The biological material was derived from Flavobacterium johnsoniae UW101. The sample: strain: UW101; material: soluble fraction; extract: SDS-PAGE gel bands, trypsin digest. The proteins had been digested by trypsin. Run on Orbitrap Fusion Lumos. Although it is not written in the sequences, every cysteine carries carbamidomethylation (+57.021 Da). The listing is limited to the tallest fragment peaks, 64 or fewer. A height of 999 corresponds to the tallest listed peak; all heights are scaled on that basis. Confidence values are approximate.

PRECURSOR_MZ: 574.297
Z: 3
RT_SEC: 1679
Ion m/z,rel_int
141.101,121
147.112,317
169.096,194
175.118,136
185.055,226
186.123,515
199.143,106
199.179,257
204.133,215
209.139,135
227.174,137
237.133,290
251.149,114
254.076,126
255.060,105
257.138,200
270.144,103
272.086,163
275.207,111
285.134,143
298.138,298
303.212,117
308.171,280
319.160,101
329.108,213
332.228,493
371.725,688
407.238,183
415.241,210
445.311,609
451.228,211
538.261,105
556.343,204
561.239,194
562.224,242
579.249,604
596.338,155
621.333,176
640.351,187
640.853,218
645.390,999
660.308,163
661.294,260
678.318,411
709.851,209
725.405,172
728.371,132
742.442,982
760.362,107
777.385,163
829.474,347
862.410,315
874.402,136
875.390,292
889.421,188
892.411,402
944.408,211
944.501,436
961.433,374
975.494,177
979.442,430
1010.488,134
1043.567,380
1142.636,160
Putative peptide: (ac)-DNGIHVVDSPAEIGKK - more likely than not, 75%
Marked peaks: 141.101 internal-PA-CO, 147.112 y(1)+, 169.096 internal-PA, 186.123 internal-GK, 199.143 internal-VV, 209.139 internal-HV-CO, 237.133 internal-HV, 251.149 internal-IH, 254.076 b(2)-H2O+, 255.060 b(2)-NH3+, 272.086 b(2)+, 275.207 y(2)+, 298.138 internal-PAE, 308.171 internal-GIH, 329.108 b(3)+, 332.228 y(3)+, 371.725 y(7)++, 407.238 internal-GIHV, 415.241 y(8)++, 445.311 y(4)+, 451.228 internal-HVVD, 556.343 y(5)-H2O+, 561.239 b(5)-H2O+, 562.224 b(5)-NH3+, 579.249 b(5)+, 596.338 internal-PAEIGK, 640.351 y(12)++, 640.853 y(12)++ 13C, 645.390 y(6)+, 660.308 b(6)-H2O+, 661.294 b(6)-NH3+, 678.318 b(6)+, 725.405 y(14)++, 742.442 y(7)+, 760.362 b(7)-NH3+, 777.385 b(7)+, 829.474 y(8)+, 874.402 b(8)-H2O+, 875.390 b(8)-NH3+, 892.411 b(8)+, 944.501 y(9)+, 961.433 b(9)-H2O+, 979.442 b(9)+, 1043.567 y(10)+, 1142.636 y(11)+